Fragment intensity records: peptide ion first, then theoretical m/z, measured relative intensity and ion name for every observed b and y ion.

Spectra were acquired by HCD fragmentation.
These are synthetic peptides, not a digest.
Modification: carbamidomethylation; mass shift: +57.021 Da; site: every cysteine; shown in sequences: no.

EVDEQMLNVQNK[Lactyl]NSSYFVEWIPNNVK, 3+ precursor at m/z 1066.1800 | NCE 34
mz 147.113 | i 6 | ion y1
mz 229.118 | i 6 | ion b2
mz 246.181 | i 3 | ion y2
mz 344.145 | i 3 | ion b3
mz 360.224 | i 4 | ion y3
mz 473.188 | i 4 | ion b4
mz 474.267 | i 4 | ion y4
mz 571.320 | i 100 | ion y5
mz 601.246 | i 5 | ion b5
mz 684.404 | i 16 | ion y6
mz 732.287 | i 6 | ion b6
mz 845.371 | i 5 | ion b7
mz 870.483 | i 10 | ion y7
mz 959.414 | i 4 | ion b8
mz 999.526 | i 14 | ion y8
mz 1058.482 | i 9 | ion b9
mz 1098.594 | i 7 | ion y9
mz 1186.541 | i 2 | ion b10
mz 1245.663 | i 5 | ion y10
mz 1408.726 | i 3 | ion y11
mz 1495.758 | i 3 | ion y12

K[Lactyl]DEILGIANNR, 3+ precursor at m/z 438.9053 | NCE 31
mz 145.085 | i 1 | ion y2(2+)
mz 175.119 | i 32 | ion y1
mz 237.625 | i 5 | ion y4(2+)
mz 289.162 | i 8 | ion y2
mz 316.150 | i 19 | ion b2
mz 322.677 | i 1 | ion y6(2+)
mz 336.184 | i 3 | ion b5(2+)
mz 364.695 | i 1 | ion b6(2+)
mz 379.219 | i 7 | ion y7(2+)
mz 403.205 | i 28 | ion y3
mz 421.237 | i 56 | ion b7(2+)
mz 435.761 | i 1 | ion y8(2+)
mz 445.193 | i 32 | ion b3
mz 474.242 | i 100 | ion y4
mz 558.277 | i 31 | ion b4
mz 587.326 | i 12 | ion y5
mz 644.347 | i 40 | ion y6
mz 671.361 | i 4 | ion b5
mz 728.383 | i 10 | ion b6
mz 757.432 | i 1 | ion y7
mz 841.467 | i 2 | ion b7

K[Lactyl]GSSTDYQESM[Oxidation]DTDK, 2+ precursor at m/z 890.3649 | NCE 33
mz 147.113 | i 100 | ion y1
mz 258.145 | i 86 | ion b2
mz 345.177 | i 27 | ion b3
mz 478.214 | i 46 | ion y4

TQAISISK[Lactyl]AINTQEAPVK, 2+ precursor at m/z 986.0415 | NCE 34
mz 147.113 | i 18 | ion y1
mz 230.114 | i 79 | ion b2
mz 301.151 | i 100 | ion b3
mz 343.234 | i 40 | ion y3
mz 414.235 | i 8 | ion b4
mz 414.271 | i 20 | ion y4
mz 501.267 | i 14 | ion b5
mz 543.314 | i 10 | ion y5
mz 772.420 | i 11 | ion y7
mz 886.463 | i 36 | ion y8
mz 999.547 | i 17 | ion y9
mz 1070.584 | i 46 | ion y10
mz 1270.700 | i 17 | ion y11
mz 1357.732 | i 66 | ion y12
mz 1470.816 | i 13 | ion y13
mz 1557.812 | i 37 | ion b14
mz 1557.848 | i 37 | ion y14

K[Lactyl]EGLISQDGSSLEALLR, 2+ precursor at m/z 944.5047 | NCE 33
mz 175.119 | i 23 | ion y1
mz 288.203 | i 10 | ion y2
mz 330.166 | i 29 | ion b2
mz 387.187 | i 61 | ion b3
mz 401.287 | i 4 | ion y3
mz 472.324 | i 13 | ion y4
mz 473.272 | i 7 | ion y9(2+)
mz 500.271 | i 27 | ion b4
mz 601.367 | i 6 | ion y5
mz 613.356 | i 4 | ion b5
mz 714.451 | i 5 | ion y6
mz 801.483 | i 9 | ion y7
mz 828.446 | i 1 | ion b7
mz 888.515 | i 4 | ion y8
mz 1060.563 | i 30 | ion y10
mz 1087.527 | i 2 | ion b10
mz 1174.559 | i 1 | ion b11
mz 1188.622 | i 20 | ion y11
mz 1275.654 | i 100 | ion y12
mz 1287.643 | i 4 | ion b12
mz 1388.738 | i 38 | ion y13
mz 1501.822 | i 5 | ion y14
mz 1558.844 | i 18 | ion y15
mz 1687.886 | i 3 | ion y16

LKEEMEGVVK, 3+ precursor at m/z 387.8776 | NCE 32
mz 147.113 | i 100 | ion y1
mz 173.128 | i 17 | ion y3(2+)
mz 201.639 | i 4 | ion y4(2+)
mz 242.186 | i 15 | ion b2
mz 246.181 | i 53 | ion y2
mz 250.639 | i 3 | ion b4(2+)
mz 316.160 | i 7 | ion b5(2+)
mz 331.681 | i 2 | ion y6(2+)
mz 345.250 | i 4 | ion y3
mz 371.229 | i 21 | ion b3
mz 380.681 | i 5 | ion b6(2+)
mz 402.271 | i 79 | ion y4
mz 500.271 | i 22 | ion b4
mz 508.260 | i 2 | ion b9(2+)
mz 524.771 | i 26 | ion y9(2+)
mz 531.314 | i 52 | ion y5
mz 631.312 | i 8 | ion b5
mz 662.354 | i 8 | ion y6
mz 760.355 | i 1 | ion b6
mz 791.397 | i 3 | ion y7
mz 817.376 | i 6 | ion b7
mz 916.444 | i 2 | ion b8
mz 920.439 | i 4 | ion y8

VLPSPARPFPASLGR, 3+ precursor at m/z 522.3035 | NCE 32
mz 175.119 | i 26 | ion y1
mz 213.160 | i 20 | ion b2
mz 232.140 | i 3 | ion y2
mz 300.677 | i 1 | ion y6(2+)
mz 345.224 | i 1 | ion y3
mz 361.221 | i 9 | ion b7(2+)
mz 432.257 | i 3 | ion y4
mz 500.788 | i 3 | ion y9(2+)
mz 503.294 | i 6 | ion y5
mz 584.833 | i 51 | ion y11(2+)
mz 600.346 | i 8 | ion y6
mz 628.349 | i 30 | ion y12(2+)
mz 667.385 | i 2 | ion b13(2+)
mz 676.875 | i 100 | ion y13(2+)
mz 747.415 | i 7 | ion y7
mz 844.468 | i 6 | ion y8

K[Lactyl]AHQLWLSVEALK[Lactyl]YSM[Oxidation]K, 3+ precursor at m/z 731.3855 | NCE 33
mz 147.113 | i 52 | ion y1
mz 272.160 | i 12 | ion b2
mz 294.148 | i 31 | ion y2
mz 381.180 | i 56 | ion y3
mz 418.724 | i 37 | ion b6(2+)
mz 429.225 | i 10 | ion y6(2+)
mz 475.266 | i 15 | ion b7(2+)
mz 518.782 | i 22 | ion b8(2+)
mz 537.278 | i 26 | ion b4
mz 544.244 | i 79 | ion y4
mz 650.362 | i 89 | ion b5
mz 744.360 | i 54 | ion y5
mz 836.441 | i 100 | ion b6
mz 857.444 | i 43 | ion y6
mz 928.481 | i 39 | ion y7
mz 949.525 | i 51 | ion b7
mz 1036.557 | i 41 | ion b8
mz 1057.523 | i 54 | ion y8
mz 1156.592 | i 15 | ion y9
mz 1243.624 | i 21 | ion y10
mz 1335.706 | i 14 | ion b11
mz 1448.790 | i 10 | ion b12

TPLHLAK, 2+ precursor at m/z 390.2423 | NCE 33
mz 147.113 | i 39 | ion y1
mz 199.108 | i 3 | ion b2
mz 218.150 | i 4 | ion y2
mz 234.650 | i 19 | ion y4(2+)
mz 291.192 | i 2 | ion y5(2+)
mz 312.192 | i 1 | ion b3
mz 468.293 | i 100 | ion y4
mz 581.377 | i 29 | ion y5
mz 678.430 | i 5 | ion y6

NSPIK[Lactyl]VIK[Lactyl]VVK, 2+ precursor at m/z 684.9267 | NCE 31
mz 147.113 | i 64 | ion y1
mz 202.082 | i 28 | ion b2
mz 246.181 | i 23 | ion y2
mz 299.135 | i 11 | ion b3
mz 412.219 | i 10 | ion b4
mz 479.321 | i 2 | ion y7(2+)
mz 535.863 | i 9 | ion y8(2+)
mz 545.366 | i 24 | ion y4
mz 584.389 | i 100 | ion y9(2+)
mz 612.335 | i 5 | ion b5
mz 658.450 | i 28 | ion y5
mz 711.404 | i 4 | ion b6
mz 757.518 | i 41 | ion y6
mz 824.488 | i 2 | ion b7
mz 957.634 | i 49 | ion y7
mz 1024.604 | i 1 | ion b8
mz 1070.718 | i 13 | ion y8
mz 1167.771 | i 29 | ion y9

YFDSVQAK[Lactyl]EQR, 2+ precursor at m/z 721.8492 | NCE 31
mz 175.119 | i 20 | ion y1
mz 303.178 | i 26 | ion y2
mz 311.139 | i 30 | ion b2
mz 352.190 | i 2 | ion y5(2+)
mz 416.220 | i 3 | ion y6(2+)
mz 426.166 | i 22 | ion b3
mz 432.220 | i 28 | ion y3
mz 465.754 | i 1 | ion y7(2+)
mz 506.243 | i 1 | ion b8(2+)
mz 513.198 | i 13 | ion b4
mz 570.764 | i 1 | ion b9(2+)
mz 612.266 | i 1 | ion b5
mz 632.336 | i 22 | ion y4
mz 640.318 | i 2 | ion y10(2+)
mz 703.373 | i 58 | ion y5
mz 740.325 | i 2 | ion b6
mz 811.362 | i 1 | ion b7
mz 831.432 | i 100 | ion y6
mz 930.500 | i 30 | ion y7
mz 1011.478 | i 1 | ion b8
mz 1017.532 | i 44 | ion y8
mz 1132.559 | i 88 | ion y9
mz 1140.521 | i 1 | ion b9
mz 1279.628 | i 6 | ion y10